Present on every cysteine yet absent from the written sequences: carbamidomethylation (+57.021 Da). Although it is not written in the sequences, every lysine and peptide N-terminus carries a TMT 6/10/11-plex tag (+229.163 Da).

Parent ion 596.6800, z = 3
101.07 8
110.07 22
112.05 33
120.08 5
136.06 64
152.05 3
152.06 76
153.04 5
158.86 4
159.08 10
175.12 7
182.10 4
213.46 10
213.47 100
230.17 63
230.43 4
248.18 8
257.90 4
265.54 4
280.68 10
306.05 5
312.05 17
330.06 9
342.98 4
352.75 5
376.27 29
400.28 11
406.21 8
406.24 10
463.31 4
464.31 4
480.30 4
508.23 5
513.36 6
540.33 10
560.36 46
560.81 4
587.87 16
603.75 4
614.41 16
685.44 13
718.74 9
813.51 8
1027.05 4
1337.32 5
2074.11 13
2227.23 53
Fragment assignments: {"intact tag": 230.17, "y3": 560.36, "y1": 376.27, "b4": 614.41, "b5": 685.44, "b2": 400.28, "y3^2": 280.68, "b6": 813.51, "immonium Q": 101.07, "b3": 513.36, "y2": 463.31}
Peptide candidates:
1. VALTAQTGEQPSK, probability 99%
Molecular formula: C72[13C]8H136N18[15N]2O25; Calculated monoisotopic mass: 1787.0195 Da; Mass error: -0.7 ppm; Share of listed intensity explained: 28%; Cleavages seen: 8 of 12; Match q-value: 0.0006; Organism: Homo sapiens; Measured neutral mass: 1787.018 Da; Residues the ladder does not order: V1-A2, T7-Q10

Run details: Species: Homo sapiens. The sample: material: esophageal biopsy; multiplexed: Barrett's esophagus, paired adjacent normal and non-Barrett's control biopsies. The proteins had been digested by trypsin. Spectra from Q Exactive HF-X. The software merged each recognised isotope cluster into one peak at charge 1.